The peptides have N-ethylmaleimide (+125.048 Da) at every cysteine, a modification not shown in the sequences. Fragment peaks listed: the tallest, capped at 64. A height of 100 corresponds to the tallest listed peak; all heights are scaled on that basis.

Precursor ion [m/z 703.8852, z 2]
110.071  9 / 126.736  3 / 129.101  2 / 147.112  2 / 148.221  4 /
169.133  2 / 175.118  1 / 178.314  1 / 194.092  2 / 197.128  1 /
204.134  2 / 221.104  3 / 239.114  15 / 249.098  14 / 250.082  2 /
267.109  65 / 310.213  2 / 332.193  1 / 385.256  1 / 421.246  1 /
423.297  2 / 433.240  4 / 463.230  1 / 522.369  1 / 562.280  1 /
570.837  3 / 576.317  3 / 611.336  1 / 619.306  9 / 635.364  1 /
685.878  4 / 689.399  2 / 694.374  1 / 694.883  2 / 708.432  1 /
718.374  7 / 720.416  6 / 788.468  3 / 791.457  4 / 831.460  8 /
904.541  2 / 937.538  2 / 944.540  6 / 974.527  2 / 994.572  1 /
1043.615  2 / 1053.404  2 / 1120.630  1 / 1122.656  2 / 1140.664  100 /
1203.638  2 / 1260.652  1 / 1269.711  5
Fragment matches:
m/z 110.07: imm(H)
m/z 129.10: y1-H2O
m/z 147.11: y1
m/z 169.13: int PV-CO
m/z 197.13: int PV
m/z 204.13: y2
m/z 239.11: a2
m/z 249.10: b2-H2O
m/z 267.11: b2
m/z 310.21: int PVL
m/z 332.19: y4
m/z 423.30: int PVLL
m/z 433.24: y5
m/z 463.23: b4
m/z 522.37: int PVLLV
m/z 562.28: y6
m/z 570.84: y12^2+
m/z 576.32: b5
m/z 619.31: y7
m/z 635.36: y13^2+
m/z 689.40: b6
m/z 694.88: precursor-H2O^2+
m/z 718.37: y8
m/z 788.47: b7
m/z 831.46: y9
m/z 944.54: y10
m/z 974.53: b9
m/z 1043.62: y11
m/z 1122.66: y12-H2O
m/z 1140.66: y12
m/z 1203.64: b12
m/z 1260.65: b13
m/z 1269.71: y13
Candidate: HEPVLLVGETGAGK
Conf.: 0.99
Modifications: none
Formula: C62H103N17O20
Share of listed intensity explained: 86%
Cleavages seen: 12 of 13
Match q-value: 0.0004
Precursor neutral mass: 1405.756 Da
Stretches of unproven order: G11-A12

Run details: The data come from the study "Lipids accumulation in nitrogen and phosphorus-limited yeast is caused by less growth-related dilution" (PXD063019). Species in the dataset: Yarrowia lipolytica and Rhodotorula toruloides. Sample details: strain: IFO0880; material: cells; method: label-free data-dependent acquisition, Orbitrap Fusion Lumos. Cleaved with trypsin. Dissociation method: HCD.